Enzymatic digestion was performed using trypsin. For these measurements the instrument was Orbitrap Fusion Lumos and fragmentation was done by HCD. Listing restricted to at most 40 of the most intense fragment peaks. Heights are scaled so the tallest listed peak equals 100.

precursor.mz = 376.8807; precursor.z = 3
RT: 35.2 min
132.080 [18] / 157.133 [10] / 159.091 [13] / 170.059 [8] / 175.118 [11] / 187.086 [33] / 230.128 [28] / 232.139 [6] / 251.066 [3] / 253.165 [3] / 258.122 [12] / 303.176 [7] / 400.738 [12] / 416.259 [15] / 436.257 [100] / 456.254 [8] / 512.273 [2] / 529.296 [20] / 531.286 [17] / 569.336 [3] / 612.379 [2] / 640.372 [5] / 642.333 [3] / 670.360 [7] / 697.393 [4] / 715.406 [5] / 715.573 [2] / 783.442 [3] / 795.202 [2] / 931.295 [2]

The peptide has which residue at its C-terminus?
Arginine [R].

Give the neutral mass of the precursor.
1127.620 Da, from (m/z − 1.00728) × 3.

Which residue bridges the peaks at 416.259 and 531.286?
gap=115.027; residue=aspartate (D); residue mass=115.027

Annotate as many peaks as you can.
y(1) +R (175.118), y(2) +G (232.139), y(3) +A (303.176), y(4) +L (416.259), y(5) +D (531.286), y(7)^2 +LR (400.738), y(8)^2 +A (436.257), y(9)^2 +W (529.296), b(2) +AW (258.122), y(6)-NH3 (670.360), y(7)-NH3 (783.442), a(2) (230.128), internal-ALRD (456.254), imm(W) (159.091)

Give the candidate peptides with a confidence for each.
1. AWALRDLAGR | 99%

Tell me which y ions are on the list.
y1, y2, y3, y4, y5, y7, y8 and y9.

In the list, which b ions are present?
b2.